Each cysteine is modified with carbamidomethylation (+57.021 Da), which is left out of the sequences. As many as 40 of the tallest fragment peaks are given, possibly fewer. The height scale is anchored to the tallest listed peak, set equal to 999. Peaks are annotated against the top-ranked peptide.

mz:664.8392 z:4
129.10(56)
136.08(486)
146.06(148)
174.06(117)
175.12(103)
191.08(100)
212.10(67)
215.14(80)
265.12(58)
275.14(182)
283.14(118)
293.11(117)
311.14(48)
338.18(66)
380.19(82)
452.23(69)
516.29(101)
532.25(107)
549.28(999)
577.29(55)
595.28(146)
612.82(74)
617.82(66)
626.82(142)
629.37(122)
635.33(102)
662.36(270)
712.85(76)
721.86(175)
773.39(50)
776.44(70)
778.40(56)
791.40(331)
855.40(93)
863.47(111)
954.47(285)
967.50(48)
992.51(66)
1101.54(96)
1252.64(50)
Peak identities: y_1 = 175.12; y_2 = 338.18; y_3 = 452.23; y_4 = 549.28; y_4 2+ = 275.14; y_5 = 662.36; y_6 = 791.40; y_7 = 954.47; y_8 = 1101.54; b_3 = 380.19; b_8 = 967.50; b_10 2+ = 577.29; b_11 = 1252.64; b_11 2+ = 626.82; b_12 2+ = 721.86; b_13 2+ = 778.40; y_4-NH3 = 532.25; y_6-H2O = 773.39; b_11-H2O 2+ = 617.82; b_12-H2O 2+ = 712.85; a_2 = 215.14; internal-PN = 212.10; internal-YE-CO = 265.12; internal-FY-CO = 283.14; internal-YE = 293.11; internal-FY = 311.14; imm. Y = 136.08
Likeliest peptide: EIHSCKVLEGVW(+3.99)IFYELPNYR
Posterior probability: 0.90
Close rivals: none found
Molecular formula: C123H182N30O34S; Intensity explained: 77%; Protein: Gamma-crystallin S (CRYGS, P22914); Residues: 126-146; Observed mass: 2655.328 Da

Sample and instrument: Source organism: Homo sapiens. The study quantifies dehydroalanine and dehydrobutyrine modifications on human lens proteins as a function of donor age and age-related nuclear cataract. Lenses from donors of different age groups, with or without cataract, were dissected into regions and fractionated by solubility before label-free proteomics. The sample: material: lens fiber cells; extract: urea-soluble fraction; lens region: inner nucleus. Digestion of the proteins employed trypsin. For these measurements the instrument was Q Exactive and fragmentation was done by HCD.